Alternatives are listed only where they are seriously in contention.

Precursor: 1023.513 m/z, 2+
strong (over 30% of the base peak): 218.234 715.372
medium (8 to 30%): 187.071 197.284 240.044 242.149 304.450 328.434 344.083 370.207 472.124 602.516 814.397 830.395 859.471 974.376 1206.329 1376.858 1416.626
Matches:
#1 IQQFLSQEELDPQSVER [probable]
Modified residues: none
Chemical formula: C88H140N24O32
Monoisotopic mass: 2045.0065 Da
Backbone bonds with an ion: 4 of 16
Ions assigned: 242.149 -> b2, 370.207 -> b3, 715.372 -> y6, 830.395 -> y7

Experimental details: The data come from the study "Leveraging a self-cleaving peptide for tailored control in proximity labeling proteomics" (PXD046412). The biological source of the sample is Homo sapiens. Recorded for this sample: material: cells; extract: streptavidin pull-down of biotinylated proteins. The enzyme used for digestion was trypsin. Instrument used: Q Exactive HF. Multiply charged fragments may be listed at their singly charged m/z, since the data were charge-deconvoluted.